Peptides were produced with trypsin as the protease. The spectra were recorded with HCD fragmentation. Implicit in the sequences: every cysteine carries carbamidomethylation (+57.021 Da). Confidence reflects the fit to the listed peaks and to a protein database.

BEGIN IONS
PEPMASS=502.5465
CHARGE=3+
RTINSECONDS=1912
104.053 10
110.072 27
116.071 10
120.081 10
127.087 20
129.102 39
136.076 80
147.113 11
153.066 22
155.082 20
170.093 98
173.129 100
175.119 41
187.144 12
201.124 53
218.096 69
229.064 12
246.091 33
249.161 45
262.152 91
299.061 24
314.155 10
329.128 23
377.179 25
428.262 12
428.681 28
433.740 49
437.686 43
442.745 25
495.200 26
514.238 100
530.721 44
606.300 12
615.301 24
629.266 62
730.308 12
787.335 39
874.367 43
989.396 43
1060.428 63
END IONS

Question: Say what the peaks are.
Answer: 175.119 y1+ +R | 262.152 y2+ +S | 377.179 y3+ +D | 514.238 y4+ +H | 629.266 y5+ +N[Deamidated] | 730.308 y6+ +T | 787.335 y7+ +G | 874.367 y8+ +S | 437.686 y8++ | 989.396 y9+ +D | 495.200 y9++ | 1060.428 y10+ +A | 530.721 y10++ | 246.091 b2+ +NM | 428.681 y8-H2O++ | 229.064 b2-NH3+ | 329.128 b3-H2O+ | 218.096 a2+ | 173.129 internal-TV-CO | 201.124 internal-TV | 104.053 M immonium | 110.072 H immonium

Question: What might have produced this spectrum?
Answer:
  NMTVADSGTN[Deamidated]HDSR | very likely, 90%

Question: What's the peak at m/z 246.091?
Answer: m/z 246.091 is identified as b2+, representing the first 2 residues (NM), charge 1+.